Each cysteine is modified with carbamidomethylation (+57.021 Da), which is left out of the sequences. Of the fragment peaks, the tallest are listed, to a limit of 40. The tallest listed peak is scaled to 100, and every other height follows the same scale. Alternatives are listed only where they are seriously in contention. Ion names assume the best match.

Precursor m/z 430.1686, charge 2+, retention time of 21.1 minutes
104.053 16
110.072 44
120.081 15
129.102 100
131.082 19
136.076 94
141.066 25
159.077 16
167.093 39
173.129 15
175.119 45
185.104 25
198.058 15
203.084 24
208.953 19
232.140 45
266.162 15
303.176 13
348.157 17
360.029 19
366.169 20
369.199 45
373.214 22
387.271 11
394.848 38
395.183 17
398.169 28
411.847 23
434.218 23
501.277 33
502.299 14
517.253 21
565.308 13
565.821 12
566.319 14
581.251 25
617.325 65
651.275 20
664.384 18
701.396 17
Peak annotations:
m/z 175.119: y1 +R
m/z 232.140: y2 +G
m/z 303.176: y3 +A
m/z 434.218: y4 +M
m/z 581.251: y5 +M(ox)
m/z 517.253: y5-CH4SO
m/z 398.169: precursor-CH4SO++
m/z 104.053: imm. M
Proposed peptides:
- M(ox)MM(ox)MAGR - medium
- MM(ox)M(ox)MAGR - very low
Taxon: Toxoplasma gondii

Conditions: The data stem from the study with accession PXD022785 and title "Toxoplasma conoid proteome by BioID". The biological material was derived from Toxoplasma gondii RH. Experimental condition: strain: RH Δku80 TATi; material: tachyzoites; treatment: biotin; dose: 150 µM; time: 24 h; medium: ED1 medium in human foreskin fibroblasts; extract: streptavidin pulldown. Enzyme used for proteolysis: trypsin. Instrument: Q Exactive.